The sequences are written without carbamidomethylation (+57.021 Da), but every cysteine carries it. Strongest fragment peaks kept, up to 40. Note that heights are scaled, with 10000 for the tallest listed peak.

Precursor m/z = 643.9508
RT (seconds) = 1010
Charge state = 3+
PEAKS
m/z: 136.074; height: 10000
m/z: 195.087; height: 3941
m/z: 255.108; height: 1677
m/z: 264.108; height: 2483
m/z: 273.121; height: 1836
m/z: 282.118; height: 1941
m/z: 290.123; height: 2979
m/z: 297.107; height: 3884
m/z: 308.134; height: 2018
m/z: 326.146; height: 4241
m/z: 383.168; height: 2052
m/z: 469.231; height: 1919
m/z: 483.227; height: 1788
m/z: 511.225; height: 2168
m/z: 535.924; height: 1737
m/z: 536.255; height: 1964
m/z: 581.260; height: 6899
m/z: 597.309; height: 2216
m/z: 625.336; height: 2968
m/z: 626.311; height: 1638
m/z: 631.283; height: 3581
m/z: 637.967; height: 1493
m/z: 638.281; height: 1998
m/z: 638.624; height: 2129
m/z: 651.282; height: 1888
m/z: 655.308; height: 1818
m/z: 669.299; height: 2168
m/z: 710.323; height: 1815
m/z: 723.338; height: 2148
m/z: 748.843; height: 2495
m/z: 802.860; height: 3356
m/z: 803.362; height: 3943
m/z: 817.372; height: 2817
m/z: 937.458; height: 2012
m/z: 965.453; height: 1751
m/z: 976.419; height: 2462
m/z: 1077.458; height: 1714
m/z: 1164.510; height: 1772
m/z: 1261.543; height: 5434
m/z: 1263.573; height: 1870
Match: STHGQSAPSTGGRQGSHYD
How sure: 0.99
Chemical formula: C77H116N28O31
Monoisotopic mass: 1928.8361 Da
Precursor error: -2.9 ppm
Intensity explained: 74%
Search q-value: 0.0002
Protein's organism: Homo sapiens
Precursor neutral mass: 1928.831 Da
Annotation:
ion	m/z
immonium Y	136.074
int(HG)	195.087
int(GQS-H2O)	255.108
int(GSH-H2O)	264.108
int(GQS)	273.121
int(GSH)	282.118
y2	297.107
b3-H2O	308.134
b3	326.146
b4	383.168
a5	483.227
b5	511.225
y17³⁺	581.260
y12²⁺	631.283
precursor-NH3³⁺	638.281
b7-H2O	651.282
b7	669.299
y14²⁺	710.323
b16²⁺	748.843
y16²⁺	802.860
y16²⁺ isotope	803.362
b17²⁺	817.372
y9	976.419
y10	1077.458
y11	1164.510
y12	1261.543

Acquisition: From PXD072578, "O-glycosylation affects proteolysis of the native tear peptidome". Sample: Homo sapiens. Sample conditions: material: tear fluid; extract: endogenous peptides (10 kDa filtrate). Keep in mind that nobody digested this sample with a protease before measuring it. The mass spectrometer used was Orbitrap Eclipse, with HCD as the fragmentation method.